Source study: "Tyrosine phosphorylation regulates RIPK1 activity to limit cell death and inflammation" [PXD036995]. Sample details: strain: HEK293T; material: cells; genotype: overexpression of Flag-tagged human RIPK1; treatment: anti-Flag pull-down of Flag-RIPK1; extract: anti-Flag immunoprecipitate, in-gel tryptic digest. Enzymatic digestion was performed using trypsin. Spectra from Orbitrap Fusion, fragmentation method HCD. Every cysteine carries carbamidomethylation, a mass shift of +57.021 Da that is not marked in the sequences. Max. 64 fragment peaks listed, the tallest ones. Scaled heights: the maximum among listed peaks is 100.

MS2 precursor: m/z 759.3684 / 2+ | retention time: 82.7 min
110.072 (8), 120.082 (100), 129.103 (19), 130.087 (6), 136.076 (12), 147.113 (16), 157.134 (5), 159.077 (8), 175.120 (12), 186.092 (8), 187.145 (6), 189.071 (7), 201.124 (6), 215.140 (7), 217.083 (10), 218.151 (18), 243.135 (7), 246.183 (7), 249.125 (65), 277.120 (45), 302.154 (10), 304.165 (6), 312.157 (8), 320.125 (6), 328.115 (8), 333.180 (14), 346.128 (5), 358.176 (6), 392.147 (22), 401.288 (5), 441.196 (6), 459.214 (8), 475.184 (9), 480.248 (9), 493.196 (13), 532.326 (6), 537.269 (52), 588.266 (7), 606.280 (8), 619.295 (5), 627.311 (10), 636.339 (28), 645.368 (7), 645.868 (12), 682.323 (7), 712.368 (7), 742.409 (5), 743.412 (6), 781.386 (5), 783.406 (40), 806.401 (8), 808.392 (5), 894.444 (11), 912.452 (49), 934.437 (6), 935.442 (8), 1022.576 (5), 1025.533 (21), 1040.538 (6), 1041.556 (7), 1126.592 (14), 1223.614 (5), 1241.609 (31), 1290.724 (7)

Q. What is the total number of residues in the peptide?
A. It has 13 residues.

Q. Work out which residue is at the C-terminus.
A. Residue: lysine (K).

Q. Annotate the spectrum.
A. [(120.082, "F immonium"), (129.103, "y1-H2O"), (130.087, "y1-NH3"), (147.113, "y1"), (187.145, "internal-TL-CO"), (201.124, "y2-NH3"), (215.140, "internal-TL"), (217.083, "internal-DT"), (218.151, "y2"), (243.135, "internal-LE"), (249.125, "a2"), (277.120, "b2"), (304.165, "internal-FVG"), (320.125, "internal-GFD"), (328.115, "internal-EDT-H2O"), (333.180, "y3"), (346.128, "internal-EDT"), (392.147, "b3"), (459.214, "internal-EDTL"), (475.184, "b4-H2O"), (480.248, "y4"), (493.196, "b4"), (537.269, "y5"), (588.266, "b5-H2O"), (606.280, "b5"), (636.339, "y6"), (783.406, "y7"), (894.444, "y8-H2O"), (912.452, "y8"), (1025.533, "y9"), (1126.592, "y10"), (1241.609, "y11")]

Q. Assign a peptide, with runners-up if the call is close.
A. FEDTLEFVGFDAK
Reliability: 0.99